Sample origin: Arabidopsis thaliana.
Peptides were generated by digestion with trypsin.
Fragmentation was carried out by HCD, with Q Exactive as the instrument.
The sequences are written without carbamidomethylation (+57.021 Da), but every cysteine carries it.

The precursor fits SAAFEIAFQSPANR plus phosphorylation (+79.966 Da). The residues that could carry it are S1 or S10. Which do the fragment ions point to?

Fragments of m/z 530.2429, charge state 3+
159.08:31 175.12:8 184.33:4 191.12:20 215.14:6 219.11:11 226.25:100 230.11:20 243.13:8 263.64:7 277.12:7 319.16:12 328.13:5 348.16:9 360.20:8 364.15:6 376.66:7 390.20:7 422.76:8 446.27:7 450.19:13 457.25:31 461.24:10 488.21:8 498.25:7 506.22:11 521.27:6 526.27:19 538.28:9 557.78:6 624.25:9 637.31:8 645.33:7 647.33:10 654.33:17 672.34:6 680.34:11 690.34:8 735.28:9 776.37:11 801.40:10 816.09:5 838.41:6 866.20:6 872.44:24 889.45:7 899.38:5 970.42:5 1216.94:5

site: S10 | peptide: SAAFEIAFQS(+79.97)PANR. The fragment evidence, b_2 at 159.08, b_3 at 230.11 and y_7^2+ at 450.19, agrees with S10 but not with S1.

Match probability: 0.99
Peak identities:
y_1	175.12
y_3	360.20
y_4	457.25
y_5	624.25
y_6^2+	376.66
y_7	899.38
y_7^2+	450.19
y_8	970.42
b_2	159.08
b_3	230.11
b_5	506.22
b_7	690.34
y_5-H3PO4	526.27
y_5-H3PO4^2+	263.64
y_6-H3PO4	654.33
y_6-NH3	735.28
y_7-H3PO4	801.40
y_8-H3PO4	872.44
y_10-H3PO4^2+	557.78
b_5-H2O	488.21
b_7-H2O	672.34
int. AF-CO	191.12
int. EI-CO	215.14
int. AF	219.11
int. EI	243.13
int. FE	277.12
int. AFE	348.16
int. FEI	390.20
int. AFEI	461.24